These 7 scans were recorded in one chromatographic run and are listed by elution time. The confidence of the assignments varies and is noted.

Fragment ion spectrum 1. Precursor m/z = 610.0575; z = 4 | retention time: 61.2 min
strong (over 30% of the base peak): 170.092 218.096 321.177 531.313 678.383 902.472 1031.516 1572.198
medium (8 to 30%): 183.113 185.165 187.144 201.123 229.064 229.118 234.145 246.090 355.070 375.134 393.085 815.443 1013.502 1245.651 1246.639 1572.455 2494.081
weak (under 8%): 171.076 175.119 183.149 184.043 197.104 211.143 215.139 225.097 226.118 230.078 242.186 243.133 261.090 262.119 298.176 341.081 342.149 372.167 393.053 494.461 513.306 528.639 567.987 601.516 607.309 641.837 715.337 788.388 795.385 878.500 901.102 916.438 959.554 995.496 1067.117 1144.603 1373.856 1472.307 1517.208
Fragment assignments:
mz,ion
234.145,y2
321.177,y3
531.313,y5
678.383,y6
815.443,y7
902.472,y8
1031.516,y9
1144.603,y10
1245.651,y11
246.090,b2
375.134,b3
513.306,y5-H2O
1013.502,y9-H2O
229.064,b2-NH3
218.096,a2
183.113,internal IS-H2O
183.149,internal PI-CO
187.144,internal TI-CO
197.104,internal SH-CO
201.123,internal IS
211.143,internal PI
215.139,internal TI
225.097,internal SH
229.118,internal EV
230.078,internal DN
242.186,internal IK
243.133,internal IE
261.090,internal ME
262.119,internal NF
298.176,internal PIS
372.167,internal SHF
Interpretation: NMEVIKDNFTTIESHFPISSK - almost certain, 99%
Mass error: +0.6 ppm | Cleavages seen: 11 of 20

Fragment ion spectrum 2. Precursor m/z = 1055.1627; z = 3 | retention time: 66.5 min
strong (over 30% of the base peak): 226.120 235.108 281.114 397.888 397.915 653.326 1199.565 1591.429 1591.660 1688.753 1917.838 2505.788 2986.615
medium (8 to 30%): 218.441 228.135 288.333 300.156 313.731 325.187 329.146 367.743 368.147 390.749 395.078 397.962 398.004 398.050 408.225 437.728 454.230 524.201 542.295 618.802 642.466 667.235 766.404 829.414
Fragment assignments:
mz,ion
281.114,y2
368.147,y3
829.414,b7
1199.565,b11
1917.838,b17
226.120,internal PGA
228.135,internal GAV
300.156,internal AVE
325.187,internal PGAV
329.146,internal EAQ
454.230,internal PGAVE
Interpretation: YTQVVTHPSDAPNNYTEPGAVEAQLISFD - about even, 60%

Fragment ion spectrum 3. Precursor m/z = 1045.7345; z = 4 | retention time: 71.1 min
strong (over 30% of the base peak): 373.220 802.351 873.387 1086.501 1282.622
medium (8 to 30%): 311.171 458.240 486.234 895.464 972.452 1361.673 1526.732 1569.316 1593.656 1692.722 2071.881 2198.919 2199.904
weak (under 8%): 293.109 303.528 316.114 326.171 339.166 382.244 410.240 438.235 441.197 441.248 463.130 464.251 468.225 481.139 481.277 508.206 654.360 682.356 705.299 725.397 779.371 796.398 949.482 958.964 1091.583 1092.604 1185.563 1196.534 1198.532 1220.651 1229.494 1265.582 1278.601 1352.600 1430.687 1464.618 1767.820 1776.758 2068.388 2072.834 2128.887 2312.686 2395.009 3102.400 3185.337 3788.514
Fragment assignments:
mz,ion
373.220,y3
705.299,y6
802.351,y7
873.387,y8
972.452,y9
1086.501,y10
1185.563,y11
1282.622,y12
1526.732,y14
1265.582,y12-NH3
2198.919,b20-H2O
311.171,internal PVN
326.171,internal PID
339.166,internal PGSP
410.240,internal PVNV
438.235,internal PVPGS
441.197,internal PIDD
441.248,internal PFPV
458.240,internal FPVN
481.277,internal PVNVA
486.234,internal PGSPF
654.360,internal PFPVNV
2199.904,b20-H2O 13C
Interpretation: C[Carbamidomethyl]SYSPIDDGLHHVEVTYDGAPVPGSPFPVNVAPGC[Carbamidomethyl]DPTR - highly likely, 90%
Mass error: -0.3 ppm | Cleavages seen: 9 of 38

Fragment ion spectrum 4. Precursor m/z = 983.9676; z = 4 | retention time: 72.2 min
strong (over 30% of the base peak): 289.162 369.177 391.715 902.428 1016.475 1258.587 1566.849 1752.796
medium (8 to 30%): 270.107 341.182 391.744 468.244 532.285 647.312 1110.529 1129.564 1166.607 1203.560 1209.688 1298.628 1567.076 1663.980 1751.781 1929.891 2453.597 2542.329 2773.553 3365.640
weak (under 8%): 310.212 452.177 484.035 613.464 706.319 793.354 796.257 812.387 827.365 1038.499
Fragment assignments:
mz,ion
289.162,y2
532.285,y4
647.312,y5
902.428,y8
1016.475,y9
1129.564,y10
1751.781,y15
1038.499,b9
1258.587,b11
706.319,b6-NH3
793.354,b7-NH3
270.107,internal PGD
310.212,internal PIV
369.177,internal VPGD
468.244,internal PGDVV
Interpretation: FIYANNSIDYGM[Oxidation]PIVPGDVVGC[Carbamidomethyl]YLEINPSADKDNR - highly likely, 90%
Mass error: +0.4 ppm | Cleavages seen: 9 of 34

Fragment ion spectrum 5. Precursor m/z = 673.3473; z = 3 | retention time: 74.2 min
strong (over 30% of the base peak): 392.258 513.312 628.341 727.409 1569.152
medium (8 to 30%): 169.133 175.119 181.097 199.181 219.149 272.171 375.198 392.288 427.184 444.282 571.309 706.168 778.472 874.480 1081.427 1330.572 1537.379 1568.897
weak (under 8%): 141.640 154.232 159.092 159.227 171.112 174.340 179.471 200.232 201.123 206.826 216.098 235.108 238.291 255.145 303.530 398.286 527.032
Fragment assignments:
mz,ion
175.119,y1
272.171,y2
513.312,y4
628.341,y5
727.409,y6
874.480,y7
571.309,b5
255.145,y2-NH3
199.181,a2
216.098,internal NT
427.184,internal PVDD
Interpretation: LIENTPVDDFFVDIQPR - highly likely, 90%
Mass error: +2.2 ppm | Cleavages seen: 7 of 16

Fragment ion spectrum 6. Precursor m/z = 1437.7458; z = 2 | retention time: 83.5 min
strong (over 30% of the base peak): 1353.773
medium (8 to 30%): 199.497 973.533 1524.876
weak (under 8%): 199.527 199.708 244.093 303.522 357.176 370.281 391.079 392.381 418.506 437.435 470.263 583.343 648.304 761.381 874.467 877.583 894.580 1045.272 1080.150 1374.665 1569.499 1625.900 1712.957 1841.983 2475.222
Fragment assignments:
mz,ion
761.381,y7
973.533,y9
1353.773,y13
470.263,b4
583.343,b5
874.467,b7
244.093,internal DQ
357.176,internal LDQ
Interpretation: LLDQLQYC[Carbamidomethyl]ESTGIPLAVVLGESELAR - about even, 60%

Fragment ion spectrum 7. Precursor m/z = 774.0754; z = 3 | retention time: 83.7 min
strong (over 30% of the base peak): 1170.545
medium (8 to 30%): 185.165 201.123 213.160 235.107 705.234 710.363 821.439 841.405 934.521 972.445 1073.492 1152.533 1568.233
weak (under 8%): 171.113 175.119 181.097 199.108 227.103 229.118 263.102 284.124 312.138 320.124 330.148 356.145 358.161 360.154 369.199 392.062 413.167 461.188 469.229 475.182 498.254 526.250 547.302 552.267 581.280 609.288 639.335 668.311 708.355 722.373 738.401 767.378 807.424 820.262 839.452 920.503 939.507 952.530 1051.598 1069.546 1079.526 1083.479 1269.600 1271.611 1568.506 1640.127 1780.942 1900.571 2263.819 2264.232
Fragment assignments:
mz,ion
175.119,y1
547.302,y4
710.363,y5
841.405,y6
972.445,y7
1073.492,y8
1170.545,y9
213.160,b2
738.401,b7
952.530,b9
1051.598,b10
1152.533,y9-H2O
934.521,b9-H2O
185.165,a2
171.113,internal LG
181.097,internal PT-H2O
199.108,internal PT
201.123,internal TV
227.103,internal PE
284.124,internal GPE
312.138,internal PTM-H2O
330.148,internal PTM
356.145,internal PEE
413.167,internal GPEE
461.188,internal PTMM
469.229,internal PEEL
Interpretation: IVLGPEELTVVPTMMYC[Carbamidomethyl]VIR - highly likely, 95%
Mass error: +0.1 ppm | Cleavages seen: 11 of 19
Likely interfering peptide: DIEFWLGEMETSLVSPDHGR (3+), giving b2 229.118, b3 358.161, y3 369.199, y5 581.280, y6 668.311, y7 767.378

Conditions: The biological source of the sample is Schistosoma mansoni. Recorded for this sample: material: esophageal fragment; time: adult, 45 days after mouse infection. Peptides were produced with trypsin as the protease.